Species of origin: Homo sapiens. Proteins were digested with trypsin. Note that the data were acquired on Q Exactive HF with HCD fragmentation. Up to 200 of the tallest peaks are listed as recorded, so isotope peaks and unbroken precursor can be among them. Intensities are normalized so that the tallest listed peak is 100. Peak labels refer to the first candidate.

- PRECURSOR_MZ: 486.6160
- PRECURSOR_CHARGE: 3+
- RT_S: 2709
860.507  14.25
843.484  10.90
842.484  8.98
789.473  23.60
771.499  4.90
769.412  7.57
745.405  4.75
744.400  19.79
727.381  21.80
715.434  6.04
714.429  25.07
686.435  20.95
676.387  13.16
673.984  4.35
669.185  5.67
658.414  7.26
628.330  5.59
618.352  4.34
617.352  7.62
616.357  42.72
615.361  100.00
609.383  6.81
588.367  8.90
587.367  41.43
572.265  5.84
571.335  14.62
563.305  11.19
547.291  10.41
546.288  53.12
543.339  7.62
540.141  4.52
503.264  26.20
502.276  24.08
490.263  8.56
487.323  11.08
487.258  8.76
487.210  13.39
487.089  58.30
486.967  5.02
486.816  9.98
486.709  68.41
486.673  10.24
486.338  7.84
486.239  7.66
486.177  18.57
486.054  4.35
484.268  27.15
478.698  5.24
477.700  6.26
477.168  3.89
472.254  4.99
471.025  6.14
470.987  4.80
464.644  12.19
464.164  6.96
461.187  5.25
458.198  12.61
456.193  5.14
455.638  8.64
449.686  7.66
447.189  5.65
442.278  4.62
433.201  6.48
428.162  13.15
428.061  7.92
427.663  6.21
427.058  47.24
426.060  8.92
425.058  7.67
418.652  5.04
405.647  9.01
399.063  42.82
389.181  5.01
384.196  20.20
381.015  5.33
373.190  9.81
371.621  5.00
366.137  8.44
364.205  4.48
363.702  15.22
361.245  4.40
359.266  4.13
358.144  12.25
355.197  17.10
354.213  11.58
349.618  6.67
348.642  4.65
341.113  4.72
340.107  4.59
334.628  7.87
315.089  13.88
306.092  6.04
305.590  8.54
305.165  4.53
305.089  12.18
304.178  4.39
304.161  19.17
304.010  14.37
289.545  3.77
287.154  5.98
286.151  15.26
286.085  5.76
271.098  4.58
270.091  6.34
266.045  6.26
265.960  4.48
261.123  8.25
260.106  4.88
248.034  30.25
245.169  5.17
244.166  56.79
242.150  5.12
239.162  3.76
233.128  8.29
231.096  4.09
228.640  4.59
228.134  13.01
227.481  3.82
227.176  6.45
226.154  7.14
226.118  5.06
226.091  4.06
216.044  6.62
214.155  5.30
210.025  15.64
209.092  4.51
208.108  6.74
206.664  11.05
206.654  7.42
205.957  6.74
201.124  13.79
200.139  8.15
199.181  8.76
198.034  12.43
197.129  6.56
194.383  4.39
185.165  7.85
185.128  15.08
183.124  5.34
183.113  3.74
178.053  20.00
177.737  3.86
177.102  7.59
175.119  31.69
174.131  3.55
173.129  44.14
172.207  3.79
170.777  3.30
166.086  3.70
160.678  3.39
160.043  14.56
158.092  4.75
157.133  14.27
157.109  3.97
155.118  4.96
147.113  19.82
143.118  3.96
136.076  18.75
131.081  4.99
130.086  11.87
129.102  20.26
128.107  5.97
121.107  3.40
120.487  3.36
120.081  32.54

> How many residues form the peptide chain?
12 residues in total.

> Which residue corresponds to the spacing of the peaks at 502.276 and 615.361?
The gap comes to 113.085. The residue that fits is leucine or isoleucine (L/I), residue mass 113.084.

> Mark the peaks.
147.113 [y1 +K] | 244.166 [y2 +P] | 503.264 [y4 +MQ] | 744.400 [y6 +QL] | 843.484 [y7 +V] | 304.178 [b2 +RF] | 502.276 [b4 +PT] | 615.361 [b5 +L] | 714.429 [b6 +V] | 842.484 [b7 +Q] | 129.102 [y1-H2O] | 130.086 [y1-NH3] | 226.154 [y2-H2O] | 354.213 [y3-H2O] | 355.197 [y3-NH3] | 727.381 [y6-NH3] | 484.268 [b4-H2O] | 587.367 [a5] | 686.435 [a6] | 373.190 [internal-QLM] | 120.081 [F immonium] | 245.169 [y2 13C] | 588.367 [a5 13C] | 715.434 [b6 13C] | 745.405 [y6 13C]

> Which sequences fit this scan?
{"RFPTLVQLMQPK": "confident"}

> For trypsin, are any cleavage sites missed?
missed=1; after R1.

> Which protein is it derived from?
KH domain-containing protein 3 (KHDC3L, Q587J8), residues 6 to 17.